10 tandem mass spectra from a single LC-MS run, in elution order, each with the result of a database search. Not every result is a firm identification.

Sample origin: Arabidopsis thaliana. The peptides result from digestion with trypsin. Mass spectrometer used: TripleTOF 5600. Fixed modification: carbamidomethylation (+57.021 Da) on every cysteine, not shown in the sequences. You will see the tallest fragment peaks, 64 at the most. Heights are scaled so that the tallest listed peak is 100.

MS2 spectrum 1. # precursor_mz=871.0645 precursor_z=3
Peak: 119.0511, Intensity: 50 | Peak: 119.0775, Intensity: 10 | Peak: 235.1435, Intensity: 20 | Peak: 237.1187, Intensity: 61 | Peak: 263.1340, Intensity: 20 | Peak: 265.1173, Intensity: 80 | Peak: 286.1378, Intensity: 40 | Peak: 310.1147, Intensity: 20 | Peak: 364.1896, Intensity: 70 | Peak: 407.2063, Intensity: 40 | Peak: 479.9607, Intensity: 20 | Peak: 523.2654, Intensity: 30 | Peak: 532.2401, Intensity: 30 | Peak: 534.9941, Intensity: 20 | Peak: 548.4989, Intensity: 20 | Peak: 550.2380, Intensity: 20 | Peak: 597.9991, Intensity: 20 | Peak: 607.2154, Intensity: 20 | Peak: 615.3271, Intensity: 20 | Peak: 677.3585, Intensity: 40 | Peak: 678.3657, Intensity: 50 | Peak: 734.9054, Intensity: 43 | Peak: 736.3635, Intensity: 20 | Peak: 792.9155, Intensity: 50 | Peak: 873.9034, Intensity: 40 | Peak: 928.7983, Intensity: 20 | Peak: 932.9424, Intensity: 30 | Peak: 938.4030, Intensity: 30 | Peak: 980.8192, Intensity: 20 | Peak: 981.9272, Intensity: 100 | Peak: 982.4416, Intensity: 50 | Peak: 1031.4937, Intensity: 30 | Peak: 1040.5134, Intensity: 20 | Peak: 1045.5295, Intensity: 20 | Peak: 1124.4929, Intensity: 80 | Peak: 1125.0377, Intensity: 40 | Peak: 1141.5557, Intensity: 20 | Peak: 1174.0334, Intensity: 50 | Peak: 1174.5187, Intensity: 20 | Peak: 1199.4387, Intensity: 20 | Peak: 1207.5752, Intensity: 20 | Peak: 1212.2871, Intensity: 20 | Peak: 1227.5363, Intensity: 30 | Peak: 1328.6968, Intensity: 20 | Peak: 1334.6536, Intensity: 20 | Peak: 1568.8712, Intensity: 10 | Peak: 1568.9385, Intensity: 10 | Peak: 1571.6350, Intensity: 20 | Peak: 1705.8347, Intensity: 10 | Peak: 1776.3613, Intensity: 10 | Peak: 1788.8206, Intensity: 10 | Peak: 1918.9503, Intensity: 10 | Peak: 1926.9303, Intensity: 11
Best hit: TYVADVSEYLGSNS[Phospho]PRDPYLER (80%); else TYVADVSEYLGS[Phospho]NSPRDPYLER (10%)
Interpreted peaks, assuming the first: [(981.93, "y16^2"), (1124.49, "y19^2"), (265.12, "b2"), (364.19, "b3"), (237.12, "a2"), (1174.03, "y20^2"), (1125.04, "y20-H3PO4^2"), (286.14, "int(VAD)"), (677.36, "y5"), (873.90, "y14^2"), (523.27, "y8^2"), (532.24, "b5-H2O"), (932.94, "y16-H3PO4^2"), (938.40, "y15^2"), (736.36, "b7"), (1045.53, "y8"), (1141.56, "b10")]

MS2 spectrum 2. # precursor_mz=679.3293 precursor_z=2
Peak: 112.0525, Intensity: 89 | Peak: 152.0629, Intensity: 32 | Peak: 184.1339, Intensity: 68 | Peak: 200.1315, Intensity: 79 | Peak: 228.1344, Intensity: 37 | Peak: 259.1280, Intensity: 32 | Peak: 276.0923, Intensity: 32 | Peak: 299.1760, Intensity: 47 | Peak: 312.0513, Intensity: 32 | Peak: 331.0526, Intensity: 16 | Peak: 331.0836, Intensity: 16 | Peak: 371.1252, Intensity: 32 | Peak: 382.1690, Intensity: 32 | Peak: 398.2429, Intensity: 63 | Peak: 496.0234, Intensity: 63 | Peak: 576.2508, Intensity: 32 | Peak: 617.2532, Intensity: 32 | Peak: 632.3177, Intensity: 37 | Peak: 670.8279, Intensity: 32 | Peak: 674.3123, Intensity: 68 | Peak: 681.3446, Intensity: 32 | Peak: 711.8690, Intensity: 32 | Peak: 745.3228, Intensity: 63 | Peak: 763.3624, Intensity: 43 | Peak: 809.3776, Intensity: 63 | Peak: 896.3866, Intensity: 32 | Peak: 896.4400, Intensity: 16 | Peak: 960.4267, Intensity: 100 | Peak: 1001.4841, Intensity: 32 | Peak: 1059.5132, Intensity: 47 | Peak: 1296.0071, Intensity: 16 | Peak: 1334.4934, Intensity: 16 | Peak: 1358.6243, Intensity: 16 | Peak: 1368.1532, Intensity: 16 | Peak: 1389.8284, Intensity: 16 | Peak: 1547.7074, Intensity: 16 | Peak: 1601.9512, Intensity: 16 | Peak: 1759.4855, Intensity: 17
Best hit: not identified

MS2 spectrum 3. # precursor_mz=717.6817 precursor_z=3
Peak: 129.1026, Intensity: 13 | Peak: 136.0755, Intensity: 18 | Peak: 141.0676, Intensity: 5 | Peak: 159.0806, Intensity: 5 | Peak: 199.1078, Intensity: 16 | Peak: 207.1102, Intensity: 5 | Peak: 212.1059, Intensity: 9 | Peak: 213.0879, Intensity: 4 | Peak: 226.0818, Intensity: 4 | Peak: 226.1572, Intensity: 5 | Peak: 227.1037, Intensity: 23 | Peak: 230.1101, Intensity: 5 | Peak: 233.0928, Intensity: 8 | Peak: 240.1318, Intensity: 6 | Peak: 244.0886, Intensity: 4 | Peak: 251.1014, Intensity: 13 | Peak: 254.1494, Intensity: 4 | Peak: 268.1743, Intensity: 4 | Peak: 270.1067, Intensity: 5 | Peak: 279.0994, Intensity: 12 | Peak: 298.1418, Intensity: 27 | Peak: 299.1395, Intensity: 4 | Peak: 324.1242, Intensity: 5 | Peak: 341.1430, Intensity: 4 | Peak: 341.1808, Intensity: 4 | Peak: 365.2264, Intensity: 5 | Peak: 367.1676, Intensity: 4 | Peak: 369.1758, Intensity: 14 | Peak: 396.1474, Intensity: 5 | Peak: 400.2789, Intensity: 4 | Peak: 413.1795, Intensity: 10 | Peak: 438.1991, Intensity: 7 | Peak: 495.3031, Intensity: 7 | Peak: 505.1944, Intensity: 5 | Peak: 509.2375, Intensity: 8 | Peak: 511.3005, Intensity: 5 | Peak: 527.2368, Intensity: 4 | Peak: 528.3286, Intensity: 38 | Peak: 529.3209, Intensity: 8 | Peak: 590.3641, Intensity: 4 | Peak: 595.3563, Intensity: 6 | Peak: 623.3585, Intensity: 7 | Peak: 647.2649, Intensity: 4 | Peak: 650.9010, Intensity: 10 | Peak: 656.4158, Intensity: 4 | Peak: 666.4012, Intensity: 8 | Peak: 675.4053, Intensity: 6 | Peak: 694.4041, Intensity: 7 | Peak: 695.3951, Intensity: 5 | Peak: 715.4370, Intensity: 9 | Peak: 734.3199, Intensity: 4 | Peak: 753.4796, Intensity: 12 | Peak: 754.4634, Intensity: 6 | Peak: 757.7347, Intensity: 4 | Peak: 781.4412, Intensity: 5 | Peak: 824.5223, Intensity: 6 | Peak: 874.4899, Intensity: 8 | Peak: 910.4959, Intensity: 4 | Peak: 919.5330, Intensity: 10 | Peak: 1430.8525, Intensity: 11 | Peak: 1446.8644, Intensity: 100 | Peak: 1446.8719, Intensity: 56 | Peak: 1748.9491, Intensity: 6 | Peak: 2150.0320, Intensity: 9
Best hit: none found

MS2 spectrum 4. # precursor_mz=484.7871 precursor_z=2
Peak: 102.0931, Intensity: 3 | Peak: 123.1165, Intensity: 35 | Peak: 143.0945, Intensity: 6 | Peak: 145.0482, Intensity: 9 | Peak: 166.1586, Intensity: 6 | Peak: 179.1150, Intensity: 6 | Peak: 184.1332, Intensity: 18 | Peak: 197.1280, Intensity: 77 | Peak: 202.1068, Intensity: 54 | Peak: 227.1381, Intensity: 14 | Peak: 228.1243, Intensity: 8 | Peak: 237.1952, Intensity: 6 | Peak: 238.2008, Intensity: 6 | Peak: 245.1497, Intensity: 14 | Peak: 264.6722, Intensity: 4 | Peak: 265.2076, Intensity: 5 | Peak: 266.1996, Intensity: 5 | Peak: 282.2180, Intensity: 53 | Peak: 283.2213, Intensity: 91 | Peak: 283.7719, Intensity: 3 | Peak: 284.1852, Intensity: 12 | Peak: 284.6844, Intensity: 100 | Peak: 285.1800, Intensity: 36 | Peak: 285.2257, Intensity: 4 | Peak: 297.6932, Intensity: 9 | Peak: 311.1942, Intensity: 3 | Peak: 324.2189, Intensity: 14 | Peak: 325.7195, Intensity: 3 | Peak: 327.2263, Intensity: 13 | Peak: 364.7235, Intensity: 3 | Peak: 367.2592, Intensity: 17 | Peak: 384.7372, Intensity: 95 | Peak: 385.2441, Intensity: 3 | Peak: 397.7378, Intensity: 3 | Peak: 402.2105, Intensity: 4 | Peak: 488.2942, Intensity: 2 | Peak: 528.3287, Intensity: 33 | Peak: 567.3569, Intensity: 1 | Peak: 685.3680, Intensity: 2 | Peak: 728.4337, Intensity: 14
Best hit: unassigned

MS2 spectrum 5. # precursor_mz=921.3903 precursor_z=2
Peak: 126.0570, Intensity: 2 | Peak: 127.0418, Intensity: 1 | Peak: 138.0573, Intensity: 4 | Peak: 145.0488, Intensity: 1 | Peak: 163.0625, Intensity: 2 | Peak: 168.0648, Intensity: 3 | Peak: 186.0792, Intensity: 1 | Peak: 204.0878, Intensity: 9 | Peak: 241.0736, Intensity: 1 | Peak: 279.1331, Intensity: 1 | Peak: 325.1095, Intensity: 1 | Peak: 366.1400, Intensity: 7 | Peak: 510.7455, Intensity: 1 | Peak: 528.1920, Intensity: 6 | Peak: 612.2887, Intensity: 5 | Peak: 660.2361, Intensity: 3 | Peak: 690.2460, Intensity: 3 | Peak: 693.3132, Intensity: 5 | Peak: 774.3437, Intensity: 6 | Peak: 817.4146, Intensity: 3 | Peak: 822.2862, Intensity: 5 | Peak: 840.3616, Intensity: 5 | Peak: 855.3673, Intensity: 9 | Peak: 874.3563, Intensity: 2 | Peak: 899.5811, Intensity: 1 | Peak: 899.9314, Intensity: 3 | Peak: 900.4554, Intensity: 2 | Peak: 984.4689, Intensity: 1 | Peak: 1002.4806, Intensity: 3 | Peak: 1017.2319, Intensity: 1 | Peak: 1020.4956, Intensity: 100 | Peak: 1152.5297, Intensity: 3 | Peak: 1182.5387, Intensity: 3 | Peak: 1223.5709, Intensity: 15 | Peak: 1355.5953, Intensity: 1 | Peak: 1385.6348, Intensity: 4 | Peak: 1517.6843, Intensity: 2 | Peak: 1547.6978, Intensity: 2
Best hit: no peptide assigned

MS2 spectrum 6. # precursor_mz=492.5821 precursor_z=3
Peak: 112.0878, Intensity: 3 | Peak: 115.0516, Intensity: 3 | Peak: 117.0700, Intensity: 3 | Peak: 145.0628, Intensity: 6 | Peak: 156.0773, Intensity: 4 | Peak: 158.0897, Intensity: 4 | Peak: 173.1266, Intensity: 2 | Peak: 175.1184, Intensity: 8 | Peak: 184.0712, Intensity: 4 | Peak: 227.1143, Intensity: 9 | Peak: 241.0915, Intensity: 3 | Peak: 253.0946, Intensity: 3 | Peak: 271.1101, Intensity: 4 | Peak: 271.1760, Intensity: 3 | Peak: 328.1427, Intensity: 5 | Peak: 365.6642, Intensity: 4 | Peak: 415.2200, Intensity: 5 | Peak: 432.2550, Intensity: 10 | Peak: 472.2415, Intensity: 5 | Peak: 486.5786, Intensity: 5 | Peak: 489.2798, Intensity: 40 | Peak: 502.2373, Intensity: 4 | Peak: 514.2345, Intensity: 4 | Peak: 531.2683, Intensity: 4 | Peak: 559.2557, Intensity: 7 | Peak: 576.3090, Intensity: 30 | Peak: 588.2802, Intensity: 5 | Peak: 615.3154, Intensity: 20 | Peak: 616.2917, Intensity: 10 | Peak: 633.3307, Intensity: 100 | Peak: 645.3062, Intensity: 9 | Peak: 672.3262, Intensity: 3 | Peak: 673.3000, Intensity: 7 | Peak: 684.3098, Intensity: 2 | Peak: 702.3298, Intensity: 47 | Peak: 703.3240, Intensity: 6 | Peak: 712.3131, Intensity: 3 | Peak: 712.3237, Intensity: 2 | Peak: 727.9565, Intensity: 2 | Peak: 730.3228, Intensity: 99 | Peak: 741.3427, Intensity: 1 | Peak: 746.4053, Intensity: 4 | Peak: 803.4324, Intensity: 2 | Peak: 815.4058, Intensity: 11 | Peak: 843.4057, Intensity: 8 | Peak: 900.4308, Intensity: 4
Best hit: none found

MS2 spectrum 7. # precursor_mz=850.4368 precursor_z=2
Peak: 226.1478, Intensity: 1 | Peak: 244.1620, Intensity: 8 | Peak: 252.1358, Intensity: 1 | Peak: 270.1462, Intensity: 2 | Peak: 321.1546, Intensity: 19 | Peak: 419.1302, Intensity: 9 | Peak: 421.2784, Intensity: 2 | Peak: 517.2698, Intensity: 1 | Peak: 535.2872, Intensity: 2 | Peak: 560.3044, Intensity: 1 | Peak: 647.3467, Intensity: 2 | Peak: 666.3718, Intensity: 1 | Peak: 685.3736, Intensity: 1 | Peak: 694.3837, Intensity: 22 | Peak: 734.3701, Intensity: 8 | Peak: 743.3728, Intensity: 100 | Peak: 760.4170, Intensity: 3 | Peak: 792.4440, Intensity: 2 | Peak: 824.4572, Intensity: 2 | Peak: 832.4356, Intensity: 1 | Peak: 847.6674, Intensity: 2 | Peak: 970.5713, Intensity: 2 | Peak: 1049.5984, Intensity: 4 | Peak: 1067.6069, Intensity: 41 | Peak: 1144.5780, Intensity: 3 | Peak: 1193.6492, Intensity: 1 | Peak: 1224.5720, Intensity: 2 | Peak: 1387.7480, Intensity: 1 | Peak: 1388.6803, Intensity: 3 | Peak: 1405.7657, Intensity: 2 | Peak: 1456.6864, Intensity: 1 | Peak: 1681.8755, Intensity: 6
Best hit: LTPPGS[Phospho]PPILSASGTPK (99%)
Modified residues: phosphorylation on S6
Precursor error: -0.2 ppm
Matched intensity: 82%
Order not shown by the fragments: L1-T2, P4-S6, P8-I9, A12-T15, P16-K17
Interpreted peaks: [(743.37, "y15^2"), (1067.61, "y11"), (694.38, "y15-H3PO4^2"), (419.13, "int(PPGS[Phospho])"), (244.16, "y2"), (734.37, "y15-H2O^2"), (1049.60, "y11-H2O"), (1388.68, "y14"), (760.42, "y8"), (421.28, "int(PPIL)"), (535.29, "b6-H3PO4"), (970.57, "y10"), (647.35, "y7"), (560.30, "y6"), (1193.65, "y13-H3PO4"), (252.14, "int(PPG)"), (1387.75, "y15-H3PO4"), (1456.69, "b15")]

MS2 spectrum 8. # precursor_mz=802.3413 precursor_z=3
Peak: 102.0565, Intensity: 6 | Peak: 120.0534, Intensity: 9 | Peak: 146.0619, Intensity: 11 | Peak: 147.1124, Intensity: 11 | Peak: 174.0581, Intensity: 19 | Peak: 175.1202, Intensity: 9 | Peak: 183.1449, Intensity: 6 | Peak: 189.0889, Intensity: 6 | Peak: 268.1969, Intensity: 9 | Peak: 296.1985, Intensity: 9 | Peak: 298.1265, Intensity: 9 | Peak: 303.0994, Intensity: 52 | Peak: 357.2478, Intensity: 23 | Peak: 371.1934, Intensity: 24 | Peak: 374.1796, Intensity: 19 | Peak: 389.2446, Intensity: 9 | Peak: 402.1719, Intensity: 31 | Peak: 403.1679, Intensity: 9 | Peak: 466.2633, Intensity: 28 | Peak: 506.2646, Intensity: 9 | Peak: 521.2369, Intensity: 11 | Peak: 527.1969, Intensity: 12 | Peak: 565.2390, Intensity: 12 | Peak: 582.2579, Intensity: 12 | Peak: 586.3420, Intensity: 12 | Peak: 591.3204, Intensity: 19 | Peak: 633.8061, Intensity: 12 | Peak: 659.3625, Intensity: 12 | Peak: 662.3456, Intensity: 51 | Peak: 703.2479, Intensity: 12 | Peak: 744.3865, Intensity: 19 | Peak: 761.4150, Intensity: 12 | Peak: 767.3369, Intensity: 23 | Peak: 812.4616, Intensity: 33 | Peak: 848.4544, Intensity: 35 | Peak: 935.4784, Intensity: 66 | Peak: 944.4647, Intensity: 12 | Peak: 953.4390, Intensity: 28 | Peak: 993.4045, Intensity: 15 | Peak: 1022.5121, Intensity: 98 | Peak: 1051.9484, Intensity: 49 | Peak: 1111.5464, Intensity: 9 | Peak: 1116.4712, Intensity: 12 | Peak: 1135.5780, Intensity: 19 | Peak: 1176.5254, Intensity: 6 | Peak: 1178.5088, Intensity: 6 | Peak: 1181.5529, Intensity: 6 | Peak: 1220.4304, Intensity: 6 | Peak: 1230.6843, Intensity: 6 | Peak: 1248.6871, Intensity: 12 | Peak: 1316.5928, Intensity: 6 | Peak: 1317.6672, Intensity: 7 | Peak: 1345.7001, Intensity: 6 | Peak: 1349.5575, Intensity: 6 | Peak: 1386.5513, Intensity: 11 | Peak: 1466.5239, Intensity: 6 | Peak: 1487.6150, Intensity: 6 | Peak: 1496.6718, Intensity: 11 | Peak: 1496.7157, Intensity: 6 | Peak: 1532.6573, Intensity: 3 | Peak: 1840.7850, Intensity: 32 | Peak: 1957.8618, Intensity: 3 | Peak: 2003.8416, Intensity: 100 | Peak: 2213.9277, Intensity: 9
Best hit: [Acetyl]-MEVYNDDTEMRS[Phospho]PETQPIK (90%); else [Acetyl]-MEVYNDDTEMRSPET[Phospho]QPIK (5%)
Modified residues: acetylation on the N-terminus and phosphorylation on S12
Precursor error: +2.4 ppm
Matched intensity: 42%
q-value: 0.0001
Order not shown by the fragments: N5-D7, T8-E9, M10-S12, P13-Q16, P17-I18
Interpreted peaks, assuming the first: [(2003.84, "y16"), (303.10, "b2"), (1051.95, "y17^2"), (812.46, "y7"), (1840.79, "y15"), (402.17, "b3"), (953.44, "y16-H3PO4^2"), (357.25, "y3"), (174.06, "b1"), (374.18, "a3"), (993.40, "y16-H2O^2"), (565.24, "b4"), (633.81, "y10^2"), (1116.47, "y18^2"), (1496.67, "y12"), (146.06, "a1"), (147.11, "y1"), (2213.93, "y18-H2O")]

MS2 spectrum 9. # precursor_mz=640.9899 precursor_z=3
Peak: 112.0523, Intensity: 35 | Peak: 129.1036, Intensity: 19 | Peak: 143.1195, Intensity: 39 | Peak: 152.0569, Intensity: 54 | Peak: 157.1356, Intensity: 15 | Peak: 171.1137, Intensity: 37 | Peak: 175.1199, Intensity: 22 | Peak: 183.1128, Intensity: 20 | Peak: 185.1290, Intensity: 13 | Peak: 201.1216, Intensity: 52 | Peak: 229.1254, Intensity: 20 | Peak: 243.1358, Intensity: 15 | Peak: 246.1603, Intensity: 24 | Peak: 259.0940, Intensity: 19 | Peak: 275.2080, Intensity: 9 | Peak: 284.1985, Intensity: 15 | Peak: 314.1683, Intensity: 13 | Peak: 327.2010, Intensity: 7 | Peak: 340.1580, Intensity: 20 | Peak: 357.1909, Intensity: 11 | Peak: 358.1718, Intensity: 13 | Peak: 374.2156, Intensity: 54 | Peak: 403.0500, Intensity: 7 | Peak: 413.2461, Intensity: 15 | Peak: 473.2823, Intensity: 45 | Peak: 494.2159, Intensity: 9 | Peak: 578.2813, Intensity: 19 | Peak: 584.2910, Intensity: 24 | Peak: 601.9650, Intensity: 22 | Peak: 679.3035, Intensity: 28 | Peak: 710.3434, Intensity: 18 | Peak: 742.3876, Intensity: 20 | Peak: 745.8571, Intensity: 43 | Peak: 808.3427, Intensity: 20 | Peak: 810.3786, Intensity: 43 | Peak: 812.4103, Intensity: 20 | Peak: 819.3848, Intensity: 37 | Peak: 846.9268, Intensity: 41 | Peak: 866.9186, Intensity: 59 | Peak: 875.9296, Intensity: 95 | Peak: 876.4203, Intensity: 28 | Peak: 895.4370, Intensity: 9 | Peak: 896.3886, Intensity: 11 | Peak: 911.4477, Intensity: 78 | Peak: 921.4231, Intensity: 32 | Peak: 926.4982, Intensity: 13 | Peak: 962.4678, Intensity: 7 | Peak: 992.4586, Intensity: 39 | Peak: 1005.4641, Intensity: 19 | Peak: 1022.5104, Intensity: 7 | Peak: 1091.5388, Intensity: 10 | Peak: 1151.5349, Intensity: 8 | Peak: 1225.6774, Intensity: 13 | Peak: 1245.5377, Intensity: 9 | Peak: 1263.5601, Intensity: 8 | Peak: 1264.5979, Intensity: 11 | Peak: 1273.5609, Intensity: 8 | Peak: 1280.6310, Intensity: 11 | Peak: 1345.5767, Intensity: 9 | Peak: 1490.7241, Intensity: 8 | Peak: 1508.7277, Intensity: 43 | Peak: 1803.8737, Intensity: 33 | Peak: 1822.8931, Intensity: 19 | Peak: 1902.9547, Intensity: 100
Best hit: unknown

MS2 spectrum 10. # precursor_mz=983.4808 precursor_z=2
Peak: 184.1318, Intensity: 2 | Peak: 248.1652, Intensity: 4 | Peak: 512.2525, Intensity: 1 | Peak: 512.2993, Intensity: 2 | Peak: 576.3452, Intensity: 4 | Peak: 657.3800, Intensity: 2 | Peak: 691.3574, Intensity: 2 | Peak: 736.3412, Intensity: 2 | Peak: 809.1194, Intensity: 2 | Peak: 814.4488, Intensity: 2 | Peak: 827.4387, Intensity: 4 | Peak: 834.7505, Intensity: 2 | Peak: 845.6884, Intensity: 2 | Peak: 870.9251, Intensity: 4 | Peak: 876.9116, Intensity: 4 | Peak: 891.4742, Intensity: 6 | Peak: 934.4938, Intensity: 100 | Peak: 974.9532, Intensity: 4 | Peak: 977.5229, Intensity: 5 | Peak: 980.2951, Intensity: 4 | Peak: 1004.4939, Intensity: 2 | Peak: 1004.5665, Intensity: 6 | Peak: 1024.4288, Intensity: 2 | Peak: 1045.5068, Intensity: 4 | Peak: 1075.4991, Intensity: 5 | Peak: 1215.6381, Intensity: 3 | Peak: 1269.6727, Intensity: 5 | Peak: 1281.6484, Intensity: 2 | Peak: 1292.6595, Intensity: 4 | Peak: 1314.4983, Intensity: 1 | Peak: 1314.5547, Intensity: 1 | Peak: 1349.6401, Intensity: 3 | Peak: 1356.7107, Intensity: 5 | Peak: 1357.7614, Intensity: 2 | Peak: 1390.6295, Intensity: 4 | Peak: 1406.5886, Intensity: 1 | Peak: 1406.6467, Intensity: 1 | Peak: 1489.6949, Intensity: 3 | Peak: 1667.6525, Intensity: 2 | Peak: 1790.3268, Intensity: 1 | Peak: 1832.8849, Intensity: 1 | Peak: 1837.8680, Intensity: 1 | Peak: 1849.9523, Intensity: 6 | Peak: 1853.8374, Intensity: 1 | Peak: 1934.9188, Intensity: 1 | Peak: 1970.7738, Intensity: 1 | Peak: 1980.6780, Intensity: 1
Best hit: TIS[Phospho]DISHQISIDNTLTK (70%); else T[Phospho]ISDISHQISIDNTLTK (25%)
Interpreted peaks, assuming the first: [(934.49, "p-H3PO4^2"), (891.47, "y8"), (1004.57, "y9"), (977.52, "b9-H3PO4"), (1075.50, "b9"), (1269.67, "y11"), (1356.71, "y12"), (827.44, "y15-H3PO4^2"), (248.17, "y2"), (576.35, "y5"), (974.95, "p-NH3^2"), (1292.66, "b12-H3PO4"), (1390.63, "b12"), (691.36, "y6")]